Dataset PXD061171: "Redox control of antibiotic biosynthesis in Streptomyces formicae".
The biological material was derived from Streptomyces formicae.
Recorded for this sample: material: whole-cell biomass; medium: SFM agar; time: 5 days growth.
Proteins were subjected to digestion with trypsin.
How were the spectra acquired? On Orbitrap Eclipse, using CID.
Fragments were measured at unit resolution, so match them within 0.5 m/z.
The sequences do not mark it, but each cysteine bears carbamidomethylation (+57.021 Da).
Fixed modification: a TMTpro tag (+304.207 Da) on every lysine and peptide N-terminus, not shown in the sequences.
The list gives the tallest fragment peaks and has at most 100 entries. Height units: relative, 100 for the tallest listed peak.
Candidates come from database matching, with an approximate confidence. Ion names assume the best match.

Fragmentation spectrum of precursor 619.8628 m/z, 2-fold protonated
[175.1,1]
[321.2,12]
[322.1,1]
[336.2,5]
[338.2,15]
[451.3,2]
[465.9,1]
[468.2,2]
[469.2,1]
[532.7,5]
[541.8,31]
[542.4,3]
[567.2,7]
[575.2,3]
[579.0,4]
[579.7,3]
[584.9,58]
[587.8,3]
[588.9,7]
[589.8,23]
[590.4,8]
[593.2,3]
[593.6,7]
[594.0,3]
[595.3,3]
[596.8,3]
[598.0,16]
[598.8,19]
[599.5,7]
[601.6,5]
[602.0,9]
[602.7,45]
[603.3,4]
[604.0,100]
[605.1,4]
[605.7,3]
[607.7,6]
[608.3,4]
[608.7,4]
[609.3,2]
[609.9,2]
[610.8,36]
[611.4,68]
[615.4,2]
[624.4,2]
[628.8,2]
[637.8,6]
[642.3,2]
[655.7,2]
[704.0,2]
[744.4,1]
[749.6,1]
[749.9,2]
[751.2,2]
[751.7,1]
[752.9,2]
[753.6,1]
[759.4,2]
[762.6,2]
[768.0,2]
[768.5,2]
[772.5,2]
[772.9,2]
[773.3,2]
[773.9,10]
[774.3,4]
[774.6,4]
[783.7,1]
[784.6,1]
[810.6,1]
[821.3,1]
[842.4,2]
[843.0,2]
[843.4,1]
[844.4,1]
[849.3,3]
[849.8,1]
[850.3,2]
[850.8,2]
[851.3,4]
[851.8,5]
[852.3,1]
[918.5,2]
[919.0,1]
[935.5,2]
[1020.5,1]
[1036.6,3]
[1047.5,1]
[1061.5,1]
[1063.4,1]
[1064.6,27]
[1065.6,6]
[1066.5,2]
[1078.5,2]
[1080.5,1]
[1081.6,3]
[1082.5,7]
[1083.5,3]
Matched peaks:
y5 567.2
parent-H2O++ 610.8
y8-H2O 774.3
a9 1036.6
b9 1064.6
b9 iso1 1065.6
Best candidate: AAPGATPPPR - low, 40%